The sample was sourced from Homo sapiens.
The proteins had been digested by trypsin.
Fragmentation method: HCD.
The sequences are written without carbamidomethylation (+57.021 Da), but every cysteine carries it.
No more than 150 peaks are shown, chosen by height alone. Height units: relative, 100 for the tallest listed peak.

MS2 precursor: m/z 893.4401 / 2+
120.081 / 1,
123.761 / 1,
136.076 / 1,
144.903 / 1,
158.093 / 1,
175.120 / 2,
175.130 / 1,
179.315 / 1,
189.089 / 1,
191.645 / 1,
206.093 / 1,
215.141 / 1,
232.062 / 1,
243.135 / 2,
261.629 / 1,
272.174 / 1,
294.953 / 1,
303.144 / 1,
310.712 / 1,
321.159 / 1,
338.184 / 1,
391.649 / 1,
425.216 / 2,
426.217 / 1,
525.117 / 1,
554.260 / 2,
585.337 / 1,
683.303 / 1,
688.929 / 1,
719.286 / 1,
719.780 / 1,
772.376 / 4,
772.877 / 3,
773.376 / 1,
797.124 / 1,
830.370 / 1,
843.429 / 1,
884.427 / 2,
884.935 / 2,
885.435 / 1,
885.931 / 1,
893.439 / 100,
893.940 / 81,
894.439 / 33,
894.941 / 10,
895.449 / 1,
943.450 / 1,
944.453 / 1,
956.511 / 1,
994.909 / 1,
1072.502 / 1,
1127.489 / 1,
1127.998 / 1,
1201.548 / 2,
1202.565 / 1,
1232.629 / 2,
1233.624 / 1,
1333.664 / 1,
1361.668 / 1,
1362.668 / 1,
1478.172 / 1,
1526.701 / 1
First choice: IEVSREEIFEESYR (confidence 99%)
Formula: C78H120N20O28 | Calculated monoisotopic mass: 1784.8581 Da | Backbone bonds with an ion: 10 of 13 | Observed mass: 1784.866 Da | Residues the ladder does not order: I1-E2, V3-R5
Assigned peaks:
* 893.439 = precursor^2
* 893.940 = precursor^2+i
* 894.439 = precursor^2+2i
* 894.941 = precursor^2+3i
* 772.376 = y12^2
* 772.877 = y12^2+i
* 554.260 = y4
* 425.216 = y3
* 175.120 = y1
* 884.427 = precursor-H2O^2
* 884.935 = precursor-H2O^2+i
* 1232.629 = b10
* 243.135 = b2
* 1201.548 = y9
* 943.450 = y7
* 885.435 = precursor-H2O^2+2i
* 843.429 = b7
* 1361.668 = b11
* 1233.624 = b10+i
* 1362.668 = b11+i
* 120.081 = imm(F)
* 830.370 = y6
* 683.303 = y5
* 773.376 = y12^2+2i
* 944.453 = y7+i
* 585.337 = b5
* 426.217 = y3+i
* 956.511 = b8
* 1072.502 = y8
* 1333.664 = a11
* 215.141 = a2
* 338.184 = y2
* 885.931 = precursor-H2O^2+3i
* 136.076 = imm(Y)
* 158.093 = y1-NH3
* 321.159 = y2-NH3